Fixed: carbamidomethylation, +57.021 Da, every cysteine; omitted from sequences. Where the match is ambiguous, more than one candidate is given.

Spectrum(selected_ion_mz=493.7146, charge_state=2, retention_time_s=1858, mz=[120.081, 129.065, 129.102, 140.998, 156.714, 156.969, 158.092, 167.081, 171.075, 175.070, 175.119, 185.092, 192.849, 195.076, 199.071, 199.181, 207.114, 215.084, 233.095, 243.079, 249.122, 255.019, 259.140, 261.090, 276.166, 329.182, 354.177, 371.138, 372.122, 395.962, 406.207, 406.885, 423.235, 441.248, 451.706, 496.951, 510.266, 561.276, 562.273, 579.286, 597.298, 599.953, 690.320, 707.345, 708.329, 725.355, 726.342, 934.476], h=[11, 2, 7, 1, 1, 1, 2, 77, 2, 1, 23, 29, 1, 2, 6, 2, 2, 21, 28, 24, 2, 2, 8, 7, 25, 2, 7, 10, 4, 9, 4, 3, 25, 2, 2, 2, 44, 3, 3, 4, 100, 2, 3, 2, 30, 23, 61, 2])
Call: EMQ(+0.98)SSFTR
Match probability: 90%
Runners-up: EMQSSFTR as its M+1 isotope 5%
A deamidated peptide is hard to tell from a heavier isotope of the unmodified one.
Error: -2.9 ppm
Bond coverage: 6 of 7
Observed mass: 985.415 Da
Assigned peaks for the leading candidate: imm(F) 120.081, y1-NH3 158.092, int(SS) 175.070, y1 175.119, a2 233.095, b2-H2O 243.079, int(FT) 249.122, y2-NH3 259.140, b2 261.090, y2 276.166, b3-H2O 372.122, y3-NH3 406.207, y3 423.235, y4 510.266, y5-H2O 579.286, y5 597.298, y6-H2O 708.329, y6 726.342

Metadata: Sample organism: Homo sapiens. Protease for the digest: trypsin. Note that fragmentation was by HCD.